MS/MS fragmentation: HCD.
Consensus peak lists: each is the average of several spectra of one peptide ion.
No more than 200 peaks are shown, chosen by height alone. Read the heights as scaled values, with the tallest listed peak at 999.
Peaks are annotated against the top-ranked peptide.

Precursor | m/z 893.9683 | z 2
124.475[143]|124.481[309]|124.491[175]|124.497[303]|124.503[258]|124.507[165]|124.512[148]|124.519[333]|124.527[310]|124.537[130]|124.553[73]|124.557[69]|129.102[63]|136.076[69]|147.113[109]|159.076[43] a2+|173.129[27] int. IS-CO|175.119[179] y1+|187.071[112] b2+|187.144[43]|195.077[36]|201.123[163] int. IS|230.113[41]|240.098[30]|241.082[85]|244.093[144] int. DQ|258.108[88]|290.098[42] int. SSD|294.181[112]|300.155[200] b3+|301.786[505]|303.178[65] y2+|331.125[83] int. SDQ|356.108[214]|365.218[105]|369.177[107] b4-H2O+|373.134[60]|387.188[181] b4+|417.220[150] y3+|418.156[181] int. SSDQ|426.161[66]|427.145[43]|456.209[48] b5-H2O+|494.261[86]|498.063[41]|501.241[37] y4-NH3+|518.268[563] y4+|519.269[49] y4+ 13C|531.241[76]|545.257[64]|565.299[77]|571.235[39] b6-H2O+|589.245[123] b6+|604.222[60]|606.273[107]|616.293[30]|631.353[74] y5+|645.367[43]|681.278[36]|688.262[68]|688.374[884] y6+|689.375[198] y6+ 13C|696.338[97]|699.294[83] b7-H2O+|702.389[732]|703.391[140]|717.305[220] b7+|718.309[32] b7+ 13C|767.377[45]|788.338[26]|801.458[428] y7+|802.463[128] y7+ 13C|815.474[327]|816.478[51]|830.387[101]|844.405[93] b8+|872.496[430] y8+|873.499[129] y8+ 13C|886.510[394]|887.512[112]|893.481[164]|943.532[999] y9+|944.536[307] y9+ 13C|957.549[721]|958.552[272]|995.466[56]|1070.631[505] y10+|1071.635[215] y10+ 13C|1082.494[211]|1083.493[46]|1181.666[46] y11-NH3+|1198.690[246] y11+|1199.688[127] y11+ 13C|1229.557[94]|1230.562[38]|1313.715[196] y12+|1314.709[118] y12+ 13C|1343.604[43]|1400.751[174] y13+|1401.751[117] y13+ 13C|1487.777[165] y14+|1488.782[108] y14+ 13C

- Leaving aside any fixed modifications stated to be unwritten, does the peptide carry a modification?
  Yes. What should be reported: methylation on I8.

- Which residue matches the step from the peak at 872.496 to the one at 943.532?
  Observed difference: 71.036. Matching residue: alanine (A). Residue mass: 71.037.

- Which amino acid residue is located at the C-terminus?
  Arginine, written R.

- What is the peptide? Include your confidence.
  ADISSDQI(+14.02)AAIGITNQR - 0.99

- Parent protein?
  Glycerol kinase (glpK, P0A6F3), residues 68 to 84.

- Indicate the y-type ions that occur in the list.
  y1, y2, y3, y4, y5, y6, y7, y8, y9, y10, y11, y12, y13 and y14.

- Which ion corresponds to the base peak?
  For m/z 943.532, the assignment is y9+: the last 9 residues (AAIGITNQR), charge 1+.

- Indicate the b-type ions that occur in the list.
  b2, b3, b4, b6, b7 and b8.